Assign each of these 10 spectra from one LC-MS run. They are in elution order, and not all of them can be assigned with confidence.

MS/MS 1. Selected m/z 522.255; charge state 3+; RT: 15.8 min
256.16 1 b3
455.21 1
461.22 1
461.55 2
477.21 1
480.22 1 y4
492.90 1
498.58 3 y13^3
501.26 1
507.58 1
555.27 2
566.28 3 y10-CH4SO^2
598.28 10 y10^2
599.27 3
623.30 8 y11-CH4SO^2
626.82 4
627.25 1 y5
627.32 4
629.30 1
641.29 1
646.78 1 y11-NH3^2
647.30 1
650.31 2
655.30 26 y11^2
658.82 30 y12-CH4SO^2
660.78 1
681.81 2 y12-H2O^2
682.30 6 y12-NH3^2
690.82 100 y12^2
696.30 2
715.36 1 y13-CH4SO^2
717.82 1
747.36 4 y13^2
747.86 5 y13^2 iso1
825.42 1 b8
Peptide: ALANSRPDLM(+15.99)M(+15.99)TGR
Match confidence: very high

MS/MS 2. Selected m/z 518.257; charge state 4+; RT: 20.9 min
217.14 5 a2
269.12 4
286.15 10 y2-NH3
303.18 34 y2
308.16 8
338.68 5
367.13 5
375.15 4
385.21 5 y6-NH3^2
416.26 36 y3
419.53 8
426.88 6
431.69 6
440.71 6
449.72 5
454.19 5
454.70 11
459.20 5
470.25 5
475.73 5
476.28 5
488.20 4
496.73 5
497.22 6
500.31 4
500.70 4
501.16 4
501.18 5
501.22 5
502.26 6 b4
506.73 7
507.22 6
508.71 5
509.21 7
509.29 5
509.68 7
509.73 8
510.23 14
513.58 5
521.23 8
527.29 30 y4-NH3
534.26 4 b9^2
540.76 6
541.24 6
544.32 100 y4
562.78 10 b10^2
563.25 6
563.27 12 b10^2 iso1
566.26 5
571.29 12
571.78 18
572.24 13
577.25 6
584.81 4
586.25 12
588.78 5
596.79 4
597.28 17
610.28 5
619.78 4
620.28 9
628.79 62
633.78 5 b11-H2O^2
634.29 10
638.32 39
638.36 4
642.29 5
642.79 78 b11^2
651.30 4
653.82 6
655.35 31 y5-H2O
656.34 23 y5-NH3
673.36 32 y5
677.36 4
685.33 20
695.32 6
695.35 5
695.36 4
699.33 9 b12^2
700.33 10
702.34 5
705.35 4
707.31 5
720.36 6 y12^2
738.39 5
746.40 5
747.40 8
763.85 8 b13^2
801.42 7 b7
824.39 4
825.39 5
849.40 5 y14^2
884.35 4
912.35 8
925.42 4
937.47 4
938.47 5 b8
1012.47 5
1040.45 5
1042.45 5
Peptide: IMKEEGIHEGC(+57.02)IEQIQR
Match confidence: very high

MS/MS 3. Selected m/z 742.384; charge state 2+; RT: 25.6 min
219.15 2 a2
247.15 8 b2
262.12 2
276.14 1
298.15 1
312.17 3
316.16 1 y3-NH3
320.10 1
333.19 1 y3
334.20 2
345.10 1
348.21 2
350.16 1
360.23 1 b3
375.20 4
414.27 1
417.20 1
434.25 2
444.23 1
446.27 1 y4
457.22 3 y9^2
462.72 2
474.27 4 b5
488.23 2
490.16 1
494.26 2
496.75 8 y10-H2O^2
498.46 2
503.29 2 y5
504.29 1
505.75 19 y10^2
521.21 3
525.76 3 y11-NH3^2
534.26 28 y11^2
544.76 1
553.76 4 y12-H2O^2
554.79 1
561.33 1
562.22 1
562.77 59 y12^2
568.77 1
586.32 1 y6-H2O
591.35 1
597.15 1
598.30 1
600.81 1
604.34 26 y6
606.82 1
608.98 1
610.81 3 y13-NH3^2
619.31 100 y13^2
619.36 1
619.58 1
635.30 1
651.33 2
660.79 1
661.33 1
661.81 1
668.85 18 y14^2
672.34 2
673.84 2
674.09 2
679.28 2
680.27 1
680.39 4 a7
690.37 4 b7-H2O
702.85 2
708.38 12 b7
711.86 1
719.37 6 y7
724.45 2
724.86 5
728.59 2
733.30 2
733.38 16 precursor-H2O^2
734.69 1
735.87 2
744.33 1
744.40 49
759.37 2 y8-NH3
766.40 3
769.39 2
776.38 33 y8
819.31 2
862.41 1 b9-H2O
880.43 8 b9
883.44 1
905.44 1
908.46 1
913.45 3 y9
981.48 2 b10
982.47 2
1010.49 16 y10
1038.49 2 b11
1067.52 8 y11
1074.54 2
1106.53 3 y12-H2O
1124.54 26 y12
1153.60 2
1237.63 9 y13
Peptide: FVIGGPHGDTGLTGR
Match confidence: very high

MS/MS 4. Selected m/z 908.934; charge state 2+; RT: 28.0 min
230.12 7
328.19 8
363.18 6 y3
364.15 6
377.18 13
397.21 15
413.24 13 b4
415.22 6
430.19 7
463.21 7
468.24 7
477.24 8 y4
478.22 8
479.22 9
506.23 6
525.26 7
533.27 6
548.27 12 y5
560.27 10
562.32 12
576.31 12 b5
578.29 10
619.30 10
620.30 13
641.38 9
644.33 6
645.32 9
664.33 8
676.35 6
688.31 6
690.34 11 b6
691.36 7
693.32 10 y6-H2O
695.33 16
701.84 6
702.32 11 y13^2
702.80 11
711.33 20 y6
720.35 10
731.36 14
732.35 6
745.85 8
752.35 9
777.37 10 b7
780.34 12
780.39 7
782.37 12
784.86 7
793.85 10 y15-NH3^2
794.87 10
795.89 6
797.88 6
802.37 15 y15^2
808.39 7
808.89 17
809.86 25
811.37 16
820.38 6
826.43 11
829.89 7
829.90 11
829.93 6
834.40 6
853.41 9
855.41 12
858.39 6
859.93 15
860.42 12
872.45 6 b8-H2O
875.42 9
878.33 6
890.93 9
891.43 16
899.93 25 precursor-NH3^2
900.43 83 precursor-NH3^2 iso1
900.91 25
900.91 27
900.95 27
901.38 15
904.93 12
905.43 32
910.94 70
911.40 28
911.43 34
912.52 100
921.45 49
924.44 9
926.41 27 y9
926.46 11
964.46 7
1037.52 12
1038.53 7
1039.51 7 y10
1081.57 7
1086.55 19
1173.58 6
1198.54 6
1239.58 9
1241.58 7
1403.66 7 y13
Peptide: IVEAYNSIGASYANTDK at M+1
Match confidence: moderate

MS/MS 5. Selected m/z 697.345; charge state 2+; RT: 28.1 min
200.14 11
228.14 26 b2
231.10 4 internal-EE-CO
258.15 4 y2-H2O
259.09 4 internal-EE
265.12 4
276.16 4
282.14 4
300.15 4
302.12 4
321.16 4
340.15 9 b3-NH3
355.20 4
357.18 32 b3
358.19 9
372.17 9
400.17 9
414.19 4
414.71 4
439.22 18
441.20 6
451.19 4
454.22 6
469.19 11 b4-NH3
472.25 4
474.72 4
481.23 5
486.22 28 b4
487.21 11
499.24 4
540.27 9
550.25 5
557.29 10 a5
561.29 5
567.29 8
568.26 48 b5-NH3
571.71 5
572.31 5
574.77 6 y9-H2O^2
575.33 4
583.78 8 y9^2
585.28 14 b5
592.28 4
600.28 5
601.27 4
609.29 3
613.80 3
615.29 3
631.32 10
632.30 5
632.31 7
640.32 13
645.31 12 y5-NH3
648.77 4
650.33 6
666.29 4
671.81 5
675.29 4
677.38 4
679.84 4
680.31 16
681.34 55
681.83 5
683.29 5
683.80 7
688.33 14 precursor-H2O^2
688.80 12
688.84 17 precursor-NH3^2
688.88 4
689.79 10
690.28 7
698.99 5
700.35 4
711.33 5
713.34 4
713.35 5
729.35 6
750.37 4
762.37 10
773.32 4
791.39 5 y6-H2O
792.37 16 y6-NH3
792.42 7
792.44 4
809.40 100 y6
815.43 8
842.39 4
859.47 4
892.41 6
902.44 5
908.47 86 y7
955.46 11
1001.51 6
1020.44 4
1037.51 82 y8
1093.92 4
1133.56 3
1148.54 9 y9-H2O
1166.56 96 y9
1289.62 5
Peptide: QVEEVFEKEEK
Match confidence: high

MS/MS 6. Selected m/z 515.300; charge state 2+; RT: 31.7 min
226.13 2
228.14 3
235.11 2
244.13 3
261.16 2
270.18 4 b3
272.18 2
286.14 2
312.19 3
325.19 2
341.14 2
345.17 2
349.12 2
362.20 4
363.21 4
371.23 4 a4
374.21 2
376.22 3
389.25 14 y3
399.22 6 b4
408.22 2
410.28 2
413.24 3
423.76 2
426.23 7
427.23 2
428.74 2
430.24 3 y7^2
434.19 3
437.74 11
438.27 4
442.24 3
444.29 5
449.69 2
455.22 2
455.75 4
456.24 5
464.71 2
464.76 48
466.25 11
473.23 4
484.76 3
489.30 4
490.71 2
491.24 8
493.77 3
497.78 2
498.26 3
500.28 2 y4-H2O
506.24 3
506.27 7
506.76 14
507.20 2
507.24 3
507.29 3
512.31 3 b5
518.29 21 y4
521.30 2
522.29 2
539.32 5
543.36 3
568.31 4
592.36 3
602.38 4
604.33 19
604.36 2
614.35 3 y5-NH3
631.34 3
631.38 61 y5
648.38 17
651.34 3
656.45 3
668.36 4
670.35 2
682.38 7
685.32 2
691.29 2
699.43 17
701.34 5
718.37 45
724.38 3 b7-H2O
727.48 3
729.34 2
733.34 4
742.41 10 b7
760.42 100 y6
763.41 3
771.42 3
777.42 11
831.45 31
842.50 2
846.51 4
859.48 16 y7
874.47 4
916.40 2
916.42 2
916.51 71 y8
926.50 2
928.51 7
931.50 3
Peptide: LGVELETLR
Match confidence: very high
Probable second peptide in the scan: TSDAIALALR [z=2] - y5 (543.36) | y6 (656.45) | y7 (727.48) | y8 (842.50)

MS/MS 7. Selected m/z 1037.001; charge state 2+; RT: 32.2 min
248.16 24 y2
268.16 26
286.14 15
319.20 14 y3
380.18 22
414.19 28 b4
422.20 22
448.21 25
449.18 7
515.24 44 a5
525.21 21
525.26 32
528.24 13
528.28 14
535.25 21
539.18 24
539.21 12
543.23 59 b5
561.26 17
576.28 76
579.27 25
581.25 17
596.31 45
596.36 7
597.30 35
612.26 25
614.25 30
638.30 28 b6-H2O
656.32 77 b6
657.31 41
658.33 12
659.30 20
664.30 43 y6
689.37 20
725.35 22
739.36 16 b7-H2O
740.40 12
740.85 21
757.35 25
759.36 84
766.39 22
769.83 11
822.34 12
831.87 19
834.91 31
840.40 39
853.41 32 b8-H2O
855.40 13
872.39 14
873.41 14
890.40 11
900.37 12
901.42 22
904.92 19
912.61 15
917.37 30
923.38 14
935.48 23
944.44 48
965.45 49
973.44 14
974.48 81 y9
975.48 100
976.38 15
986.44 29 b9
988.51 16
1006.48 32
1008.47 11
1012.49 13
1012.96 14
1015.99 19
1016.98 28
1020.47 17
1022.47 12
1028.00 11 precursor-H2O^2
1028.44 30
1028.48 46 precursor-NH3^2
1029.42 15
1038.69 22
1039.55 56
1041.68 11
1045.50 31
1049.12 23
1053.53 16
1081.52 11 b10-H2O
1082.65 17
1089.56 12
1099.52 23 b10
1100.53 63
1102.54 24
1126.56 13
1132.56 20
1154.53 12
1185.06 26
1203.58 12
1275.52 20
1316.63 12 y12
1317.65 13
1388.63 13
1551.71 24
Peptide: LGNEELTNDIPNVSEEATK
Match confidence: very high

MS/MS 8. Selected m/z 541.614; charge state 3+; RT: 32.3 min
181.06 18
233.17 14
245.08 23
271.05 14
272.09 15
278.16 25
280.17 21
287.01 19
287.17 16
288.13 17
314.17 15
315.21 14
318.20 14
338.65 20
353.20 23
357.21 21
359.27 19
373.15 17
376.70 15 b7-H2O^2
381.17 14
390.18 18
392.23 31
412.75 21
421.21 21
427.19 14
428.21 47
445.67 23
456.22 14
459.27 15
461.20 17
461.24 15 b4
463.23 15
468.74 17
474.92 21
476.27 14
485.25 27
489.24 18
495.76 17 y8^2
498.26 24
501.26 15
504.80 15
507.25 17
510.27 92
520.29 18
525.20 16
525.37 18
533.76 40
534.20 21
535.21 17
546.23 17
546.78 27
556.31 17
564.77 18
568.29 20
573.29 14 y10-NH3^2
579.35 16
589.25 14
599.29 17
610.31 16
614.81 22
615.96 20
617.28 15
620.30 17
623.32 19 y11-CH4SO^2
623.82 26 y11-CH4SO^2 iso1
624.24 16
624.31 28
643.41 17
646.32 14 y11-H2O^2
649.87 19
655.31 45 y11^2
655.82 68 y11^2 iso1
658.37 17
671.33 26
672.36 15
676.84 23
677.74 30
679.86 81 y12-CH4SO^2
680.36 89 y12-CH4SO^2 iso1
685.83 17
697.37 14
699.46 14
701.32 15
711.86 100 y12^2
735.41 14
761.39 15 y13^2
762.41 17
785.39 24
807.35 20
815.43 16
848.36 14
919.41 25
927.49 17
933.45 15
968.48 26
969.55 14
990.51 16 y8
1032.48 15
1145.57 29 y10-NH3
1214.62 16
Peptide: TVIM(+15.99)ATHDYALLMK
Match confidence: high

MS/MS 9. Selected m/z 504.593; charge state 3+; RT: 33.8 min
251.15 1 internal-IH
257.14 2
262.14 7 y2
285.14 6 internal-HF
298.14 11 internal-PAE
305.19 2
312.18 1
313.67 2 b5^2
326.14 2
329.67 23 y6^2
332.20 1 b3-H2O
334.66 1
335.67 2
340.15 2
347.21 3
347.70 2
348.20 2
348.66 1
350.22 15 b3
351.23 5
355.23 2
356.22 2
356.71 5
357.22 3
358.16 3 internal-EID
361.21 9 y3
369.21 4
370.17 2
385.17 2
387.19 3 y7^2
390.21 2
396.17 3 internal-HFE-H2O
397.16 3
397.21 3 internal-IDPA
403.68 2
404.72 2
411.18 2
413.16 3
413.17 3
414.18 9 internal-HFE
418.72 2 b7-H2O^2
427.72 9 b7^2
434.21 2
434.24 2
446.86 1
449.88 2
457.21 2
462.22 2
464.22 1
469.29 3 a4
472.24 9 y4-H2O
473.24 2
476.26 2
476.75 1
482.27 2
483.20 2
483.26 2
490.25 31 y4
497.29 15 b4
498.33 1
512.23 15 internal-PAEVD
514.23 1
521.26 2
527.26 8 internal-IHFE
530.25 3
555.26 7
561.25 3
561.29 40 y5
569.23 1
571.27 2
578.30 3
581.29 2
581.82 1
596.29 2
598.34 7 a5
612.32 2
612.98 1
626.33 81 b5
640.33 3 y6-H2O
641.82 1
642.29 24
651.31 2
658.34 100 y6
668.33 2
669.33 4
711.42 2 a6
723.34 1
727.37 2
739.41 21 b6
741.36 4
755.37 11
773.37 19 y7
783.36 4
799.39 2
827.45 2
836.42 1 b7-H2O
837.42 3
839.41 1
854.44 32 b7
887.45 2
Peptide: VIHFEIDPAEVDK
Match confidence: very high

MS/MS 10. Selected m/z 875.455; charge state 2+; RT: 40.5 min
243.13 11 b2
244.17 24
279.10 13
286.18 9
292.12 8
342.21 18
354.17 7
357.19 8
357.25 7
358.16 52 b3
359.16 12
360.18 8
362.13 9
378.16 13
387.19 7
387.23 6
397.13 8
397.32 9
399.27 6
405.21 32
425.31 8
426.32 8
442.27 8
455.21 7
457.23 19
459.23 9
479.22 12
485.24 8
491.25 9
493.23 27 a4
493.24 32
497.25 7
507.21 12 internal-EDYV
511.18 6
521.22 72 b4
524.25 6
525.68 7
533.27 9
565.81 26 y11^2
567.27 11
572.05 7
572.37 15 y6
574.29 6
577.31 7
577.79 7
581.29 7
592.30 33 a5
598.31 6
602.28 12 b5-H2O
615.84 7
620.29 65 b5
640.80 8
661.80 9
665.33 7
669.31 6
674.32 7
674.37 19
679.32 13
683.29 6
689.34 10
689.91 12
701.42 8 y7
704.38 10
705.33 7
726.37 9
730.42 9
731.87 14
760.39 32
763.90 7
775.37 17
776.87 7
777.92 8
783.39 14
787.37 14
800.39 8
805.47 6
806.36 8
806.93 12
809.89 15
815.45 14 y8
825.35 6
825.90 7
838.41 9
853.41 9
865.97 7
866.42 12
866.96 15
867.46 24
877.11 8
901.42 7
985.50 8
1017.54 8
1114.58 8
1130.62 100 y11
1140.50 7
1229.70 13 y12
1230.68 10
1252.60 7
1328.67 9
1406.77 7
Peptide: IEDYVPAFNEGIALAK
Match confidence: high

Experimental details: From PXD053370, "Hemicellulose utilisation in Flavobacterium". Organism(s): Flavobacterium sp. F52. Conditions of this sample: material: whole cells; medium: minimal A medium with glucose. The protease here was trypsin. Tandem mass spectra were obtained on Orbitrap Fusion.